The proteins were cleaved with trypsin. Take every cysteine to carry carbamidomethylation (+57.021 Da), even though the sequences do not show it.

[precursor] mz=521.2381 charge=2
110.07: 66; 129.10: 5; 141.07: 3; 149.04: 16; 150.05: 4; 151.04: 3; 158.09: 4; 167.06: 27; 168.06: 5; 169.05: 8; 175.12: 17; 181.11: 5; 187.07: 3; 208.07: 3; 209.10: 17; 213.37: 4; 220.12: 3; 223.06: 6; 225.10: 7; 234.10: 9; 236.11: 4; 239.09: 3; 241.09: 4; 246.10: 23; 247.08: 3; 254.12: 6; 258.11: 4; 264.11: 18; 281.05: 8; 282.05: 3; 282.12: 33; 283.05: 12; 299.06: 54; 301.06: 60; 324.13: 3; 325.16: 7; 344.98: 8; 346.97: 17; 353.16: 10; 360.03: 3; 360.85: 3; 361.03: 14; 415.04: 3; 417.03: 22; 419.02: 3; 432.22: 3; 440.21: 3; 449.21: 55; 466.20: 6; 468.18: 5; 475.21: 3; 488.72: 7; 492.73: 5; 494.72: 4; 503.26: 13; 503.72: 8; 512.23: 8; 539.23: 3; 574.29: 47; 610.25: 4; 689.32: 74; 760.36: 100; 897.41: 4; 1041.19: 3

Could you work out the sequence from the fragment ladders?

A neutral mass of 1040.462 Da follows from the precursor at m/z 521.2381 with charge 2+.

Starting from water plus a proton (19.018), the y series reads from the C-terminus:
y1 175.12: +156.10 = R
y3 432.22: +257.10 = maybe A + W, or C(+57.02) + P, or E + Q; order not shown
y4 503.26: +71.04 = A
y5 574.29: +71.03 = A
y6 689.32: +115.03 = D
y7 760.36: +71.04 = A
y8 897.41: +137.05 = H
Final y -> MH+: 144.06 = maybe G + S; order not shown

b fragments, read from the N-terminus, starting with one proton (1.007):
b ion 282.12: +281.11 = residues left unassigned
b ion 353.16: +71.04 = A
b ion 468.18: +115.02 = D
b ion 610.25: +142.07 = a mass that would fit A + A
Taking water and the last b ion from MH+ leaves 413.21 = residues left unassigned

Putting the steps together: <144.06>HADAA<257.10>R. This is not a full sequence.

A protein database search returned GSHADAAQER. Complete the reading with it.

GS weighs 144.053, for the gap of 144.06.
QE weighs 257.101, for the gap of 257.10.
Total: 1040.464 Da calculated, 1040.462 Da from the precursor.

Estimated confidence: 99%
Fragment ions: imm. H (110.07), y1-NH3 (158.09), y1 (175.12), internal HA-CO (181.11), internal AD (187.07), internal HA (209.10), internal SH (225.10), a3 (254.12), internal QE (258.11), b3-H2O (264.11), b3 (282.12), a4 (325.16), b4 (353.16), y3 (432.22), y8-H2O 2+ (440.21), y8 2+ (449.21), b5 (468.18), y9 2+ (492.73), y4 (503.26), parent-H2O 2+ (512.23), y5 (574.29), b7 (610.25), y6 (689.32), y7 (760.36), y8 (897.41)